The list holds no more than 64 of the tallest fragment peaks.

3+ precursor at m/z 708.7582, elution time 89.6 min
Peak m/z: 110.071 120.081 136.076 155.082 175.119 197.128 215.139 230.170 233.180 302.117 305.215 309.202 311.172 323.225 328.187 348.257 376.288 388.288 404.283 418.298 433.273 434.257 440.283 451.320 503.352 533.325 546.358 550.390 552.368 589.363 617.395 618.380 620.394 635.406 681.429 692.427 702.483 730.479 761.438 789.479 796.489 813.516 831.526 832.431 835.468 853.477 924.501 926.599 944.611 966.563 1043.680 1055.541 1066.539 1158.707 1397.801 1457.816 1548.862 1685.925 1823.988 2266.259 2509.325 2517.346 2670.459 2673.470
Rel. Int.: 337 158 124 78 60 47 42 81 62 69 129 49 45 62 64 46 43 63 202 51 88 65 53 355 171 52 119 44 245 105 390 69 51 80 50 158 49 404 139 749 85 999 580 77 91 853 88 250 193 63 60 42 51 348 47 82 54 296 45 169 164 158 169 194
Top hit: (+304.21)-VVNLTLVDLPGM(+15.99)TK(+304.21), 0.55; alternatively (+304.21)-VVNLTLVDLP(+15.99)GMTK(+304.21), 0.45
Protein match: Dynamin-1-like protein (Dnm1l, O35303) | Protein's organism: Rattus norvegicus | Measured neutral mass: 2123.253 Da
Ion assignments (first sequence): 451.32 is y1, 552.37 is y2, 853.48 is y5, 966.56 is y6, 404.28 is b1, 503.35 is b2, 617.40 is b3, 730.48 is b4, 831.53 is b5, 944.61 is b6, 1043.68 is b7, 1158.71 is b8, 635.41 is y3-CH4SO, 692.43 is y4-CH4SO, 789.48 is y5-CH4SO, 835.47 is y5-H2O, 813.52 is b5-H2O, 926.60 is b6-H2O, 376.29 is a1, 702.48 is a4, 155.08 is internal PG, 197.13 is internal LT-H2O, 215.14 is internal LT, 302.12 is internal PGM(+15.99), 328.19 is internal LVD, 305.22 is cleaved tag

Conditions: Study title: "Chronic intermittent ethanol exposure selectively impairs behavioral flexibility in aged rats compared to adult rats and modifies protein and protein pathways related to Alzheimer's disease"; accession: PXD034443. This sample is of Rattus norvegicus origin. enzyme=trypsin. Instrument = Q Exactive HF.